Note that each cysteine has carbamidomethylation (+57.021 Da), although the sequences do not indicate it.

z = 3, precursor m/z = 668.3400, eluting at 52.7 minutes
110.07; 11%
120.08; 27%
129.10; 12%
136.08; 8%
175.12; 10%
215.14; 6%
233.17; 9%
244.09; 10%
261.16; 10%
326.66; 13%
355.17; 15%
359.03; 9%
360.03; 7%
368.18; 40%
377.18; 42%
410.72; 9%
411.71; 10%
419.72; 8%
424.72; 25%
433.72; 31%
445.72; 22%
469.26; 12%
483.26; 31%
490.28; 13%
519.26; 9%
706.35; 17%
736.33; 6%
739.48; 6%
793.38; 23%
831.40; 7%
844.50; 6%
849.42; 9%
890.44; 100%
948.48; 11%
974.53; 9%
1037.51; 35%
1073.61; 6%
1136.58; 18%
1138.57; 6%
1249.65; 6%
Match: (ac)-GDTLSHTLVFPSSEAFPR [high, 90%]
Chemical formula: C90H135N23O29
Error: +9.3 ppm
Bond coverage: 8 of 17
From protein: tRNA wybutosine-synthesizing protein 4 (LCMT2, O60294)
Position in protein: 314-331
Taxon: Homo sapiens
Residues the ladder does not order: G1-T7, S13-E14, A15-P17
Labelled peaks: 110.07 -> Imm-H, 120.08 -> Imm-F, 175.12 -> y1, 215.14 -> internal-TL, 445.72 -> y8^2, 490.28 -> y4, 519.26 -> y9^2, 706.35 -> y6, 736.33 -> b7-18, 793.38 -> y7, 890.44 -> y8, 948.48 -> b9-18, 1037.51 -> y9, 1136.58 -> y10, 1249.65 -> y11

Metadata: The biological material was derived from Homo sapiens. Digestion was done with trypsin. Fragmented by HCD.